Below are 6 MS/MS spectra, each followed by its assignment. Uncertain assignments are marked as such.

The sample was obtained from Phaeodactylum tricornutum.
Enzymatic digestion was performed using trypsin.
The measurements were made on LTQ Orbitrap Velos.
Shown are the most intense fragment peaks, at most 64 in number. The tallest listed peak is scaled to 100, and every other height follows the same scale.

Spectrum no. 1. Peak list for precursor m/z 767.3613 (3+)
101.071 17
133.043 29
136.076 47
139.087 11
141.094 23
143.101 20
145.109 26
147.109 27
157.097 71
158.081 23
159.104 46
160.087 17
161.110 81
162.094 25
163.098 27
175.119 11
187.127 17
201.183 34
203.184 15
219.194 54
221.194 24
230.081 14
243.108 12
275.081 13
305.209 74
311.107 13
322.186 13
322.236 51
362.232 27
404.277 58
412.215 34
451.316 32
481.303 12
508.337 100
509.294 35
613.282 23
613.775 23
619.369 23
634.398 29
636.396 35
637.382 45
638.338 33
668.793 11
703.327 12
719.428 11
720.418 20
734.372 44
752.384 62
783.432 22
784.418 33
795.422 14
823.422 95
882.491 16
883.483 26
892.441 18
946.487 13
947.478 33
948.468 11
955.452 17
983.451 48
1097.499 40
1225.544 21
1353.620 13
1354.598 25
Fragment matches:
| m/z | ion |
|---|---|
| 451.32 | y1 |
| 508.34 | y2 |
| 636.40 | y3 |
| 783.43 | y4 |
| 946.49 | y5 |
| 362.23 | b1 |
| 509.29 | b2 |
| 638.34 | b3 |
| 752.38 | b4 |
| 823.42 | b5 |
| 983.45 | b6 |
| 1097.50 | b7 |
| 1225.54 | b8 |
| 1354.60 | b9 |
| 619.37 | y3-NH3 |
| 719.43 | y4-CH4SO |
| 882.49 | y5-CH4SO |
| 734.37 | b4-H2O |
| 481.30 | a2 |
| 795.42 | a5 |
| 955.45 | a6 |
| 101.07 | immonium Q |
| 133.04 | immonium C(cam) |
| 136.08 | immonium Y |
| 305.21 | cleaved tag |
Likeliest peptide: [iTRAQ8plex]-GFENAC[Carbamidomethyl]NQQ[Deamidated]YM[Oxidation]QGK[iTRAQ8plex]
Estimated confidence: 35%
Other candidates: [iTRAQ8plex]-GFENAC[Carbamidomethyl]NQQYM[Oxidation]QGK[iTRAQ8plex] isolated at M+1 35%; [iTRAQ8plex]-GFENAC[Carbamidomethyl]NQQYM[Oxidation]Q[Deamidated]GK[iTRAQ8plex] 20%
From protein: Transketolase-like pyrimidine-binding domain-containing protein (PTTT1_LOCUS10508, A0A8J9SH34)
Residues: 53-66
Organism: Phaeodactylum tricornutum

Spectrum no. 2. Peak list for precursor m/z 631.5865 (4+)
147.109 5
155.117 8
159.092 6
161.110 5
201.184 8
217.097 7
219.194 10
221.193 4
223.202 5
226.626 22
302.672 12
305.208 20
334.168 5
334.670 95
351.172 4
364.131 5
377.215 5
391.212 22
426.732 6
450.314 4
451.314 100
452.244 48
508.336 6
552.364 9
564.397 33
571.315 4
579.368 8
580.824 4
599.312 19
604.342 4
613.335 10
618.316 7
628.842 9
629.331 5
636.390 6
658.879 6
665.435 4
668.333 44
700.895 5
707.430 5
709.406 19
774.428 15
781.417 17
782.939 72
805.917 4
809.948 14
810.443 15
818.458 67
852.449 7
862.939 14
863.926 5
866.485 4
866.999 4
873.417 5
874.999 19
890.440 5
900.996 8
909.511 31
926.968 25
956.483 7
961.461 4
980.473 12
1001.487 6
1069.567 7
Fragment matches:
| m/z | ion |
|---|---|
| 451.31 | y1 |
| 564.40 | y2 |
| 580.82 | y7 2+ |
| 658.88 | y8 2+ |
| 709.41 | y9 2+ |
| 782.94 | y10 2+ |
| 818.46 | y11 2+ |
| 875.00 | y12 2+ |
| 980.47 | b13 2+ |
| 700.90 | y9-NH3 2+ |
| 774.43 | y10-NH3 2+ |
| 809.95 | y11-NH3 2+ |
| 866.49 | y12-NH3 2+ |
| 810.44 | y11-NH3 2+ M+1 |
Likeliest peptide: [iTRAQ8plex]-M[Dioxidation]FC[Carbamidomethyl]IAFTRPQENQIK[iTRAQ8plex]
Estimated confidence: 90%
Other candidates: nothing close
Mass error: -2.6 ppm
From protein: Small ribosomal subunit protein eS1 (PHATRDRAFT_17545, B7FPM3)
Residues: 137-151
Organism: Phaeodactylum tricornutum

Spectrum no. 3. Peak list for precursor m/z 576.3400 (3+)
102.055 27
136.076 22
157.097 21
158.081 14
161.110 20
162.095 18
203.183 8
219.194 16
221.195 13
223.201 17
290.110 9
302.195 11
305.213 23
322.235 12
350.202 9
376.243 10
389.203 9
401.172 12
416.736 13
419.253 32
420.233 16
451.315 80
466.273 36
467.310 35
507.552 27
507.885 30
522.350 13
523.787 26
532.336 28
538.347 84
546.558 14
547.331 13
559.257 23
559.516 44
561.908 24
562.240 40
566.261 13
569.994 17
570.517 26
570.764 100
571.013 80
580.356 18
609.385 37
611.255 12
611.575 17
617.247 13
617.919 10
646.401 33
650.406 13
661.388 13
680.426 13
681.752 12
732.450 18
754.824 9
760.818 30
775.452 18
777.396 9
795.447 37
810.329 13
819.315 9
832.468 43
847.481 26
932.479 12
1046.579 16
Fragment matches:
| m/z | ion |
|---|---|
| 451.32 | y1 |
| 538.35 | y2 |
| 609.39 | y3 |
| 680.43 | y4 |
| 795.45 | y5 |
| 547.33 | b2 |
| 646.40 | b3 |
| 775.45 | b4 |
| 832.47 | b5 |
| 1046.58 | b7 |
| 569.99 | precursor-H2O 3+ |
| 102.06 | immonium E |
| 305.21 | cleaved tag |
Likeliest peptide: [iTRAQ8plex]-ELVEGVDAASK[iTRAQ8plex] isolated at M+1
Estimated confidence: 99%
Other candidates: nothing close
From protein: Ancillary SecYEG translocon subunit/Cell division coordinator CpoB TPR domain-containing protein (PTTT1_LOCUS40131, A0A8J9SBI4)
Residues: 186-196
Organism: Phaeodactylum tricornutum

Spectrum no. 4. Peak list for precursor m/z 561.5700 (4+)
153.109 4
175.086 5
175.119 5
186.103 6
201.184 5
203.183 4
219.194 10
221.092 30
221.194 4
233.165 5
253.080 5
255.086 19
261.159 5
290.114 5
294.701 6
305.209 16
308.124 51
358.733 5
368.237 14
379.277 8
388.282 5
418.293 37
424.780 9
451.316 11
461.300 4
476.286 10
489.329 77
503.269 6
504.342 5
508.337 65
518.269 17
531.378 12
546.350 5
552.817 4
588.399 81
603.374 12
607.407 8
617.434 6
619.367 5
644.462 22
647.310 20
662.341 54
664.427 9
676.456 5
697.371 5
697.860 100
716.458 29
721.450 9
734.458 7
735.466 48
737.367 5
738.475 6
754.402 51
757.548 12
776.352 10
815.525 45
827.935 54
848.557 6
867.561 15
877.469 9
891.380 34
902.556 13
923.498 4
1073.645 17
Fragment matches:
| m/z | ion |
|---|---|
| 175.12 | y1 |
| 518.27 | y4 |
| 647.31 | y5 |
| 776.35 | y6 |
| 891.38 | y7 |
| 662.34 | y8 2+ |
| 697.86 | y9 2+ |
| 754.40 | y10 2+ |
| 503.27 | y10 3+ |
| 827.94 | y11 2+ |
| 877.47 | y12 2+ |
| 418.29 | b1 |
| 489.33 | b2 |
| 588.40 | b3 |
| 735.47 | b4 |
| 848.56 | b5 |
| 676.46 | b7 2+ |
| 233.17 | internal-FL-CO |
| 261.16 | internal-FL |
| 504.34 | internal-AK[iTRAQ8plex] |
| 619.37 | internal-AK[iTRAQ8plex]D |
| 305.21 | cleaved tag |
Likeliest peptide: [iTRAQ8plex]-LAVFLAK[iTRAQ8plex]DEESQQR isolated at M+1
Estimated confidence: 99%
Other candidates: nothing close
From protein: mannose-6-phosphate isomerase (PMI1, B7FTI5)
Residues: 220-233
Organism: Phaeodactylum tricornutum

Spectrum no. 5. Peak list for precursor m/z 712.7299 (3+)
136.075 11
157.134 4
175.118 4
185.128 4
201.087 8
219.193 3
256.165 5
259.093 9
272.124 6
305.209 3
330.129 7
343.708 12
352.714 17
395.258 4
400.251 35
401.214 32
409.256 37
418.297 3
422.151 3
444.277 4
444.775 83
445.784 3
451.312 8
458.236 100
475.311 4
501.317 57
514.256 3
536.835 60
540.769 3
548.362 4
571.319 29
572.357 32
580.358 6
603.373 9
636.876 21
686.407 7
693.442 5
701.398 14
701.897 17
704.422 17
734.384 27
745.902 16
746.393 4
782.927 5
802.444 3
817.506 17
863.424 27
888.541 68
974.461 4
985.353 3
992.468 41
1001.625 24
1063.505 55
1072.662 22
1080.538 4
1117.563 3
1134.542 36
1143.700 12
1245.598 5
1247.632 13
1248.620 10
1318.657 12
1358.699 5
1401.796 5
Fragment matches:
| m/z | ion |
|---|---|
| 175.12 | y1 |
| 401.21 | y3 |
| 458.24 | y4 |
| 571.32 | y5 |
| 734.38 | y6 |
| 863.42 | y7 |
| 992.47 | y8 |
| 1063.51 | y9 |
| 1134.54 | y10 |
| 1247.63 | y11 |
| 1318.66 | y12 |
| 475.31 | b2 |
| 603.37 | b3 |
| 704.42 | b4 |
| 817.51 | b5 |
| 888.54 | b6 |
| 1001.63 | b7 |
| 1072.66 | b8 |
| 1143.70 | b9 |
| 1401.80 | b11 |
| 974.46 | y8-H2O |
| 686.41 | b4-H2O |
| 157.13 | internal-LA-CO |
| 185.13 | internal-LA |
| 201.09 | internal-AE |
| 256.17 | internal-ALA |
| 259.09 | internal-EE |
| 272.12 | internal-AAE |
| 330.13 | internal-AEE |
| 136.08 | immonium Y |
Likeliest peptide: [iTRAQ8plex]-GLQTLALAAEEYLGPER isolated at M+1
Estimated confidence: 99%
Other candidates: nothing close
From protein: Protoporphyrinogen oxidase (PPO, B7GDU9)
Residues: 285-301
Organism: Phaeodactylum tricornutum

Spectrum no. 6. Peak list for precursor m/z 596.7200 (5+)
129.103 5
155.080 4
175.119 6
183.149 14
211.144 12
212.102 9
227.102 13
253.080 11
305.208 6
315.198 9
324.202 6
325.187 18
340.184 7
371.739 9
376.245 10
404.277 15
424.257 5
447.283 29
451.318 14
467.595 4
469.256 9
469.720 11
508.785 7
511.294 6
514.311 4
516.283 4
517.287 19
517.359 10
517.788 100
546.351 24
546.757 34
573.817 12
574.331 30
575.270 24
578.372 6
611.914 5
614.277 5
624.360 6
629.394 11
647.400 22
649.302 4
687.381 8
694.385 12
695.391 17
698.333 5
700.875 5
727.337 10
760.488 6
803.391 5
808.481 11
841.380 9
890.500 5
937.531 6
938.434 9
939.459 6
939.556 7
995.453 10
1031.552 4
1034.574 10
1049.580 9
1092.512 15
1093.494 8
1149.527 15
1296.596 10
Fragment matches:
| m/z | ion |
|---|---|
| 175.12 | y1 |
| 469.26 | y3 |
| 727.34 | y5 |
| 841.38 | y6 |
| 938.43 | y7 |
| 469.72 | y7 2+ |
| 995.45 | y8 |
| 1092.51 | y9 |
| 546.76 | y9 2+ |
| 1149.53 | y10 |
| 575.27 | y10 2+ |
| 1296.60 | y11 |
| 698.33 | y12 2+ |
| 803.39 | y14 2+ |
| 376.25 | b1 |
| 447.28 | b2 |
| 546.35 | b3 |
| 647.40 | b4 |
| 760.49 | b5 |
| 1049.58 | b8 |
| 629.39 | b4-H2O |
| 1031.55 | b8-H2O |
| 212.10 | internal-GPG |
| 325.19 | internal-PIN |
| 424.26 | internal-NPIV |
Likeliest peptide: [iTRAQ8plex]-AAVTLSSDPINPIVFGPGPNEEFFR isolated at M+1
Estimated confidence: 98%
Other candidates: nothing close
From protein: Uncharacterized protein (PHATRDRAFT_44488, B7FUA4)
Residues: 322-346
Organism: Phaeodactylum tricornutum